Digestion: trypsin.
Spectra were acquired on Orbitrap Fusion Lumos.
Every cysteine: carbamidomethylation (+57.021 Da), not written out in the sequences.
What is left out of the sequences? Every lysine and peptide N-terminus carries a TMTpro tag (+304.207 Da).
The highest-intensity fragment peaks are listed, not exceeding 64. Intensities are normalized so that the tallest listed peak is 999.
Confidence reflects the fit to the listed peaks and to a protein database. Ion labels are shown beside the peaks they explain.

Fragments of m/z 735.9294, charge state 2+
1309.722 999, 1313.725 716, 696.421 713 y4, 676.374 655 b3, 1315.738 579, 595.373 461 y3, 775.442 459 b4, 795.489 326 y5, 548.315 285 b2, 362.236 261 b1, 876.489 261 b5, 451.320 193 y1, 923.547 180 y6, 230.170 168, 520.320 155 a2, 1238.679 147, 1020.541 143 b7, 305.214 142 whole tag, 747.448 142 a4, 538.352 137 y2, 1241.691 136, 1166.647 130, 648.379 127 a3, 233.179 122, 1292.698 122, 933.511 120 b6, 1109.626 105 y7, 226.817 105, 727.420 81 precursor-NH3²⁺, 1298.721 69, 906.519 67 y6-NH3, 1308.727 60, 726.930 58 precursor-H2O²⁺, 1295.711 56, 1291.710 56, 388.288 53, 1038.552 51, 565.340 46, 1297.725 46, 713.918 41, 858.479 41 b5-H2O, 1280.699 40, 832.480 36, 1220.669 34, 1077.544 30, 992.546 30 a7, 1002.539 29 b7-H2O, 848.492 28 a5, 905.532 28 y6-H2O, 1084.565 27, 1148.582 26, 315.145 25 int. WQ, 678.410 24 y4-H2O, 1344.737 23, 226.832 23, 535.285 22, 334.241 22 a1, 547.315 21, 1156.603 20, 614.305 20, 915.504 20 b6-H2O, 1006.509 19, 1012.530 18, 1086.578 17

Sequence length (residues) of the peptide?
8 amino acid residues.

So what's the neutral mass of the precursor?
The value is 1469.844 Da, the product of (m/z − 1.00728) and 2.

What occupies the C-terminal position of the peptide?
Lysine (K)

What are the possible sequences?
1. GWQVTGSK [secure]